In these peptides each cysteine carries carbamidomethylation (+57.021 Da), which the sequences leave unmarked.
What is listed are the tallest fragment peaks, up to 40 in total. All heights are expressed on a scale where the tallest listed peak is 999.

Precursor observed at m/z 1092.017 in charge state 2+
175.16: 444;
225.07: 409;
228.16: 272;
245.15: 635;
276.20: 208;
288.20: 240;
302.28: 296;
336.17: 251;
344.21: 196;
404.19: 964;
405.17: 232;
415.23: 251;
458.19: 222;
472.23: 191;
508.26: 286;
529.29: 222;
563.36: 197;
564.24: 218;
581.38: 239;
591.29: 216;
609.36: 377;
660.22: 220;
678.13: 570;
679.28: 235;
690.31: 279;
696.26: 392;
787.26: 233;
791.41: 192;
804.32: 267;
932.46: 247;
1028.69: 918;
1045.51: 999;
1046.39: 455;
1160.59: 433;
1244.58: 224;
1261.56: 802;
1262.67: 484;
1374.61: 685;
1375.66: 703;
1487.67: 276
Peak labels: [(175.16, "y1 +R"), (276.20, "y2 +T"), (404.19, "y3 +Q"), (690.31, "y6 +GND"), (804.32, "y7 +N"), (932.46, "y8 +Q"), (1045.51, "y9 +L"), (1160.59, "y10 +D"), (1261.56, "y11 +T"), (1374.61, "y12 +I"), (1487.67, "y13 +I"), (245.15, "b2 +ED"), (344.21, "b3 +V"), (472.23, "b4 +Q"), (609.36, "b5 +H"), (696.26, "b6 +S"), (787.26, "y7-NH3"), (1244.58, "y11-NH3"), (591.29, "b5-H2O"), (791.41, "b7-H2O"), (405.17, "y3 iso1"), (1046.39, "y9 iso1"), (1262.67, "y11 iso1"), (1375.66, "y12 iso1")]
Matches:
1) EDVQHSIITDLQNGNDQTR [secure, 99%]
Theoretical neutral mass: 2182.0251 Da
Intensity explained: 67%
Bonds covered: 15 of 18
Source protein: DNA polymerase delta catalytic subunit (POLD1, P28340)
Organism: Homo sapiens
Residues the ladder does not order: E1-D2, G14-D16

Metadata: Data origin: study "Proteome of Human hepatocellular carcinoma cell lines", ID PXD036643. Sample source (organism): Homo sapiens. Sample details: run type: fraction series; strain: HCCLM3; material: cultured cells; health: hepatocellular carcinoma; medium: DMEM with 10% fetal bovine serum; extract: whole-cell lysate tryptic peptides, high-pH reversed-phase fractionated; fraction: 3. Proteins were proteolysed with trypsin. The instrument was Q Exactive HF, and the fragmentation method was HCD. Fragment m/z values are accurate only to about 0.5.